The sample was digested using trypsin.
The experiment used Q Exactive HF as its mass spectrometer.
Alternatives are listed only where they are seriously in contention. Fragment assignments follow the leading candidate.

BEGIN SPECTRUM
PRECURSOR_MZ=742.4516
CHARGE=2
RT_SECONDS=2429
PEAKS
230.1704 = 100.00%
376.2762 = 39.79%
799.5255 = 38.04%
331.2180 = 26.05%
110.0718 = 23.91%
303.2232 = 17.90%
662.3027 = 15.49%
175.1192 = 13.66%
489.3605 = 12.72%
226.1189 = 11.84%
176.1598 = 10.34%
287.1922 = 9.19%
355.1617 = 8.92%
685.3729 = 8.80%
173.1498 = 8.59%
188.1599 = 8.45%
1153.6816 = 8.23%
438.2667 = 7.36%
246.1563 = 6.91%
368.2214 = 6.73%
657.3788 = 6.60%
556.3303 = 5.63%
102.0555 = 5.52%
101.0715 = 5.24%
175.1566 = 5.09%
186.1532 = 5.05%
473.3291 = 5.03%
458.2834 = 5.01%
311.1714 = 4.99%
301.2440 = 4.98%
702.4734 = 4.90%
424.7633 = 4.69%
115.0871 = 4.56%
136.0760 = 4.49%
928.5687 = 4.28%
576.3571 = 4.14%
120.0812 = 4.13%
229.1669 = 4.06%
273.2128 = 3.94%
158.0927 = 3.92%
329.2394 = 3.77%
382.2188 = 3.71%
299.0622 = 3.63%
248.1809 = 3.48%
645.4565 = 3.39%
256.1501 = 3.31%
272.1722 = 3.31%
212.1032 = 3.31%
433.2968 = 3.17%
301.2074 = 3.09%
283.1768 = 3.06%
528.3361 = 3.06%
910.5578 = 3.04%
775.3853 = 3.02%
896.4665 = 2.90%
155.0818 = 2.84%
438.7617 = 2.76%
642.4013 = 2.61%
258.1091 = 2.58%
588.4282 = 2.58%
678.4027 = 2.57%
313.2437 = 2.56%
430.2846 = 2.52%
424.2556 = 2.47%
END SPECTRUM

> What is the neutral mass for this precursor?
1482.889 Da; that is (m/z − 1.00728) times 2.

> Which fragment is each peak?
imm. Q 101.0715
imm. E 102.0555
int(PGG) 212.1032
intact tag 230.1704
a1 303.2232
int(PGGV) 311.1714
b1 331.2180
int(PQE) 355.1617
y1 376.2762
int(PGGVL) 424.2556
y2 489.3605
a3 528.3361
b3 556.3303
y3 588.4282
y4 645.4565
a4 657.3788
b4 685.3729
y5 702.4734
y6 799.5255
b7 896.4665
y7-H2O 910.5578
y7 928.5687
y9 1153.6816

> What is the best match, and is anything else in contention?
(tmt)-TPQEPGGVLK(tmt)
Estimated confidence: 0.99

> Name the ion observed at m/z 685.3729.
Identity of m/z 685.3729: b4 - the first 4 residues (TPQE), charge 1+.